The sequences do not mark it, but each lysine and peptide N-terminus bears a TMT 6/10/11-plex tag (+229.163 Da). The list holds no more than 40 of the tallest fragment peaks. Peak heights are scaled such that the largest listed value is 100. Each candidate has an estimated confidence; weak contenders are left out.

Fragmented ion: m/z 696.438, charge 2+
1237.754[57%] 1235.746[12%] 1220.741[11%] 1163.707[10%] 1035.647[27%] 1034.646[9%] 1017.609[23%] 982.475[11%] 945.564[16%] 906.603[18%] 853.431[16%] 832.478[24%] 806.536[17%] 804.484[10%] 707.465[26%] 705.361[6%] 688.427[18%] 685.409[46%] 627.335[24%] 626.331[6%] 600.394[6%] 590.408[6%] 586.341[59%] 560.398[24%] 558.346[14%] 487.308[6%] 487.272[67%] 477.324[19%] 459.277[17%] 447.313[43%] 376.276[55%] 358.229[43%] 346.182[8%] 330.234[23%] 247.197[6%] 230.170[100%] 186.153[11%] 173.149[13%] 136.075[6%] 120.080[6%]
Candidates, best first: {"QEVVFLAK": "very high, 99%"}
Elemental formula: C60[13C]8H112N12[15N]2O16
Monoisotopic mass: 1390.8590 Da
Bond coverage: 7 of 7
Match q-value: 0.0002
Protein's organism: Canis lupus
Observed mass: 1390.861 Da
Order taken from the database: none
Identified fragments:
* 120.080 = imm(F)
* 230.170 = cleaved tag
* 330.234 = a1+
* 358.229 = b1+
* 376.276 = y1+
* 447.313 = y2+
* 459.277 = a2+
* 487.272 = b2+
* 558.346 = a3+
* 560.398 = y3+
* 586.341 = b3+
* 685.409 = b4+
* 707.465 = y4+
* 804.484 = a5+
* 806.536 = y5+
* 832.478 = b5+
* 945.564 = b6+
* 1034.646 = y7+

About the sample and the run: The sample under study is from Canis lupus familiaris. Conditions of this sample: strain: MDCK-II. Proteins were digested with trypsin. Spectra were acquired on Orbitrap Fusion Lumos.